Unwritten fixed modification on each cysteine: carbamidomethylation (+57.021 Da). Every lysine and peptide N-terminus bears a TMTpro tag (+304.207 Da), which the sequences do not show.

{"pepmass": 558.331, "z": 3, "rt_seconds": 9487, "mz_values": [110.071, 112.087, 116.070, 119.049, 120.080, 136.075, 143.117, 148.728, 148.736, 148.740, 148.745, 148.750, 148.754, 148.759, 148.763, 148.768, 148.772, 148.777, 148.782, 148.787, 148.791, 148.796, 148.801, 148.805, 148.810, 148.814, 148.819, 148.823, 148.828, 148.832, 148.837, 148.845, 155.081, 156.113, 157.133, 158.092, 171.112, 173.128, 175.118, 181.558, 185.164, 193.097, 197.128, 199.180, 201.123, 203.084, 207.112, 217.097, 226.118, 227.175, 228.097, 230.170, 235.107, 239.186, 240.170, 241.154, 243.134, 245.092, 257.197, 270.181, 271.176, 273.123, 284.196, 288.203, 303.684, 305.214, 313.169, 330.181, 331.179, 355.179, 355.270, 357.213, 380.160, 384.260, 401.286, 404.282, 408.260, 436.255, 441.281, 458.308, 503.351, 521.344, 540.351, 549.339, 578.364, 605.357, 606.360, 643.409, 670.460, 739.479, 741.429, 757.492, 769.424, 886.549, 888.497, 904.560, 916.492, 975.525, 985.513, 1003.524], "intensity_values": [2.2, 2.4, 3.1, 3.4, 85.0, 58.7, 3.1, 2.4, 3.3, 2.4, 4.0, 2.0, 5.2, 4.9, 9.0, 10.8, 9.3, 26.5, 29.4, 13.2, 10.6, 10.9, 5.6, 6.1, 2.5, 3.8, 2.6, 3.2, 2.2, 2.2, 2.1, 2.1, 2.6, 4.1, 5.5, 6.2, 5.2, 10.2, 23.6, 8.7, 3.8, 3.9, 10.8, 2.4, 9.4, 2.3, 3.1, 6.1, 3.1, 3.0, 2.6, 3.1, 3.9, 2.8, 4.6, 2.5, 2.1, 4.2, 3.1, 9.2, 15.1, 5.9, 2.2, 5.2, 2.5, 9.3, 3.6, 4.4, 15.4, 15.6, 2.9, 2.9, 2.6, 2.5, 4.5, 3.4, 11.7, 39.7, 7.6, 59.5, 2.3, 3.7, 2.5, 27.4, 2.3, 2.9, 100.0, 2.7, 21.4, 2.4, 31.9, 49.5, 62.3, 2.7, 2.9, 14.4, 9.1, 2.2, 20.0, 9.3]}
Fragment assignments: y1 (175.118), y2 (288.203), y3 (401.286), y4 (458.308), y6 (670.460), y7 (757.492), y8 (904.560), b1 (436.255), b2 (549.339), b3 (606.360), b4 (769.424), b5 (916.492), b6 (1003.524), y1-NH3 (158.092), y2-NH3 (271.176), y3-NH3 (384.260), y4-NH3 (441.281), y5-NH3 (540.351), y7-H2O (739.479), y8-H2O (886.549), b6-H2O (985.513), a1 (408.260), a2 (521.344), a3 (578.364), a4 (741.429), a5 (888.497), a6 (975.525), LG-CO internal (143.117), LG internal (171.112), SL-CO internal (173.128), LL-CO internal (199.180), SL internal (201.123), FS-CO internal (207.112), FS-H2O internal (217.097), LL internal (227.175), FS internal (235.107), LVG internal (270.181), GLL internal (284.196), SLVG internal (357.213), Imm-R-NH3 (112.087), Imm-F (120.080), Imm-Y (136.075), intact tag (305.214)
Candidates:
- MLGYFSLVGLLR (confidence 99%)
PTMs: only the fixed ones
Chemical formula: C73[13C]7H130N16[15N]2O18S
Calculated mass: 1671.9707 Da
Backbone bonds with an ion: 10 of 11
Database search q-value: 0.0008
Taxon: Homo sapiens
Precursor neutral mass: 1671.971 Da
Stretches of unproven order: L7-V8

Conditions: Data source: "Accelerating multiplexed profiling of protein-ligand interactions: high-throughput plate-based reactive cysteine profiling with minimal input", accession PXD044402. The sample was taken from Homo sapiens. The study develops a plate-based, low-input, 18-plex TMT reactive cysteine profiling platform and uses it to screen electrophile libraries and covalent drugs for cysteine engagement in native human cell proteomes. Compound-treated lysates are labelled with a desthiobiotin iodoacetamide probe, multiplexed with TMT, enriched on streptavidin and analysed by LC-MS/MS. Sample details: strain: HEK293T; material: cell lysate; extract: DBIA-labelled cysteine peptides, streptavidin enrichment. The protease used was trypsin. Mass spectrometer: Orbitrap Eclipse. Fragmentation method: HCD.